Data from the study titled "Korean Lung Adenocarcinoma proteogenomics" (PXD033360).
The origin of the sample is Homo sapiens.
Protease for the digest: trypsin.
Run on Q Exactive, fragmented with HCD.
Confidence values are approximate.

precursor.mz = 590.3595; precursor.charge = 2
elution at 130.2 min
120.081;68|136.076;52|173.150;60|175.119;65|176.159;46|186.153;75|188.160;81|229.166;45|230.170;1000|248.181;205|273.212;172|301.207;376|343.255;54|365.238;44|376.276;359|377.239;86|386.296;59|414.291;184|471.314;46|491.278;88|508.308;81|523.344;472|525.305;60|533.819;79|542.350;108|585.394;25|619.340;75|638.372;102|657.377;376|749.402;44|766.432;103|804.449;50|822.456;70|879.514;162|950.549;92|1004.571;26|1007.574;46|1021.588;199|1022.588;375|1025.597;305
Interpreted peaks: F immonium (120.081); whole tag (230.170); a1 (273.212); b1 (301.207); y1 (376.276); a2 (386.296); b2 (414.291); b3 (471.314); y2 (523.344); b4 (542.350); y3 (638.372); b5 (657.377); y5-NH3 (749.402); y5 (766.432); b6 (804.449); y6 (879.514)
Peptide: [TMT6plex]-ALGADFK[TMT6plex]
Confidence in the match: 0.55
Also possible: [TMT6plex]-ALGDAFK[TMT6plex] (prob. 0.20)
Precursor neutral mass: 1178.704 Da